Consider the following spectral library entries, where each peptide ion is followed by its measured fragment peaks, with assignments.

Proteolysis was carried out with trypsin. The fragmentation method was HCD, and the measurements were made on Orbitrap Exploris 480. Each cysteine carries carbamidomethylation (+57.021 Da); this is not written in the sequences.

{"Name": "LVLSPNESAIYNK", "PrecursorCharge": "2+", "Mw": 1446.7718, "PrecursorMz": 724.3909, "mass": [101.071,104.053,120.081,129.102,136.075,147.113,166.053,173.128,175.119,185.164,201.123,213.159,233.130,244.163,261.121,261.154,262.117,303.178,326.243,341.141,413.277,424.219,518.258,537.302,561.774,612.300,695.370,699.329,706.338,715.379,811.397,824.415,938.452,1009.494,1020.473,1021.483,1024.502,1035.509,1122.542,1235.626], "intensity": [112,96,265,319,184,127,110,89,84,999,162,986,118,132,82,105,101,87,161,94,92,180,661,100,182,83,134,85,87,87,105,94,146,237,91,141,84,920,570,500], "annotation": ["","","","y1-H2O+","Y immonium","y1+","","internal LS-CO","","a2+","internal LS","b2+","","","","y2+","","","b3+","","b4+","y3+","y9++","y4+","y10++","internal PNESAI","y6+","","","","","y7+","y8+","","","","","y9+","y10+","y11+"]}
Confidence in the match: 0.99

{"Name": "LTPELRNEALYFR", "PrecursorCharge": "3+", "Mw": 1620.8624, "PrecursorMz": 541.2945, "mass": [102.055,110.071,120.081,129.102,136.075,142.122,147.113,152.107,157.133,169.097,169.133,175.119,177.102,183.149,185.164,187.144,215.139,327.129,348.684,357.139,410.167,428.176,469.917,470.578,485.251,523.260,524.255,591.324,598.338,614.347,643.415,655.845,695.358,696.359,704.371,754.896,809.444,810.437,870.467,908.513], "intensity": [71,108,227,282,207,173,121,93,166,75,75,210,66,80,179,414,236,76,66,119,68,172,324,89,78,138,153,247,67,86,61,211,317,397,999,65,107,94,137,65], "annotation": ["E immonium","","F immonium","","Y immonium","","","","","","","y1+","","","","a2+","b2+","","","","","","y11+++","","y3+","","","y9++","y4+","","","y10++","","","y11++","y12++","","","",""]}
Confidence in the match: 0.99

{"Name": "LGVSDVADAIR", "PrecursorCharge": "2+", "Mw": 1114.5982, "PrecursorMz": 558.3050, "mass": [120.080,129.102,136.075,143.118,157.097,157.133,159.113,171.113,175.119,183.149,185.128,185.165,187.107,201.123,225.159,244.128,270.180,284.195,302.134,357.216,359.240,381.185,454.231,472.241,474.265,517.279,545.303,581.303,637.845,644.372,687.382,744.402,759.398,761.366,779.919,804.462,828.420,846.430,945.497,1002.520], "intensity": [47,120,54,86,35,55,35,240,111,32,40,41,66,82,53,37,91,45,52,35,121,33,32,46,87,44,314,49,108,256,33,97,315,67,85,35,35,999,110,334], "annotation": ["","internal GV-CO","","a2+","internal GV","internal AI-CO","internal VS-CO","b2+","y1+","","internal AI","","internal VS","","","internal GVS","b3+","","internal VSD","b4+","y3+","","b5-H2O+","b5+","y4+","","y5+","","","y6+","","","y7+","","","","","y8+","y9+","y10+"]}
Confidence in the match: 0.99

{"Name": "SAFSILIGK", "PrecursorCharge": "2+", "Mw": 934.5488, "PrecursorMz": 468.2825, "mass": [110.071,120.081,129.102,130.086,131.081,133.043,136.076,147.113,159.076,175.119,185.165,186.123,187.144,199.180,201.123,204.134,207.112,235.107,284.196,288.203,309.175,314.207,317.218,330.181,355.236,389.247,430.303,461.278,492.292,543.387,570.298,575.302,607.318,617.345,630.418,683.383,688.393,722.381,777.486,821.438], "intensity": [98,999,255,58,733,53,96,130,360,79,126,74,68,69,88,205,80,98,54,52,60,92,172,64,54,69,144,88,73,155,132,73,149,90,397,118,54,122,474,70], "annotation": ["","F immonium","y1-H2O+","y1-NH3+","a2+","","","y1+","b2+","","","y2-H2O+","","","internal SI","y2+","internal FS-CO","internal FS","internal LIG","","","internal SIL","y3+","","","y7++","y4+","internal FSIL","","y5+","","","","","y6+","","","","y7+",""]}
Confidence in the match: 0.99

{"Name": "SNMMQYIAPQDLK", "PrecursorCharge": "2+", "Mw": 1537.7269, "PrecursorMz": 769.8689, "mass": [101.071,104.053,129.102,130.086,136.075,147.112,197.128,201.123,202.082,214.154,242.150,260.106,260.196,333.123,333.176,341.146,375.224,388.221,454.230,464.162,549.316,583.297,600.334,671.372,760.905,784.455,791.440,792.439,816.440,887.479,914.470,938.505,939.507,947.519,1058.554,1075.579,1097.620,1206.618,1296.666,1297.670], "intensity": [151,165,197,89,145,222,95,110,999,261,101,124,92,551,92,146,91,346,95,95,92,102,945,706,478,385,101,103,88,118,92,133,188,489,190,306,365,211,164,314], "annotation": ["Q immonium","M immonium","y1-H2O+","y1-NH3+","Y immonium","y1+","","","b2+","","","internal MQ","y2+","b3+","","internal PQD","y3+","","internal PQDL","b4+","","","y5+","y6+","","y7+","","","","","","","","y8+","y9-NH3+","y9+","","y10+","",""]}
Confidence in the match: 0.99